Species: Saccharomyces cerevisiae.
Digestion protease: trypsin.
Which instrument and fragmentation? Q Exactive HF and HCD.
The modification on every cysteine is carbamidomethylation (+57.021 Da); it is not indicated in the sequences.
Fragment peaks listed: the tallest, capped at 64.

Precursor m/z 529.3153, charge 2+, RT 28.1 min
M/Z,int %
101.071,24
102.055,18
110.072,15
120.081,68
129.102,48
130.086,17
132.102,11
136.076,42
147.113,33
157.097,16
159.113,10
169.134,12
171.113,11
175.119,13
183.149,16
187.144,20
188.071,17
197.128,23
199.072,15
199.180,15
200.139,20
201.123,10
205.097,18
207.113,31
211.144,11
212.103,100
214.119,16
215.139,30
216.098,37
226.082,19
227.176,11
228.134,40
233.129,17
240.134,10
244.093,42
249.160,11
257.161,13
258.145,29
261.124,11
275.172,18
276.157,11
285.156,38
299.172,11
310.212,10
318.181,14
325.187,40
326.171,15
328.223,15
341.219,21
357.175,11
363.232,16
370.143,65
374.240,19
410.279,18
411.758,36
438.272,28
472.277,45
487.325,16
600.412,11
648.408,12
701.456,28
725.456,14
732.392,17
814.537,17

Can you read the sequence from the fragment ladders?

With m/z 529.3153 and charge 2+, the precursor has a neutral mass of 1056.616 Da.

With water plus a proton (19.018) as the starting point, the y ladder from the C-terminus reads:
y1 147.113: +128.095 = K
y2 275.172: +128.059 = Q
y3 374.240: +99.068 = V
y4 487.325: +113.085 = L/I
y5 600.412: +113.087 = L/I
y6 701.456: +101.044 = T
y7 814.537: +113.081 = L/I
MH+ minus the last y ion: 243.09 = possibly D + Q, or E + N, or G + W (order not shown)

b series from the N-terminal end, starting value H+ (1.007):
b2 244.093: +243.086 = possibly D + Q, or E + N, or G + W (order not shown)
b3 357.175: +113.082 = L/I

That gives [243.086 Da]LTLLVQK; these steps do not settle the rest. Any L could be I.

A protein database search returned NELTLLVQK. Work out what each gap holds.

NE accounts for the 243.086 gap (calc. 243.086).
The peptide's calculated mass is 1056.618 Da.

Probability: 99%
Fragment assignments: 147.113 is y(1)+, 275.172 is y(2)+, 374.240 is y(3)+, 487.325 is y(4)+, 600.412 is y(5)+, 701.456 is y(6)+, 814.537 is y(7)+, 244.093 is b(2)+, 357.175 is b(3)+, 129.102 is y(1)-H2O+, 130.086 is y(1)-NH3+, 257.161 is y(2)-H2O+, 258.145 is y(2)-NH3+, 226.082 is b(2)-H2O+, 216.098 is a(2)+, 310.212 is int LTL-H2O, 328.223 is int LTL, 341.219 is int LVQ, 101.071 is imm Q, 102.055 is imm E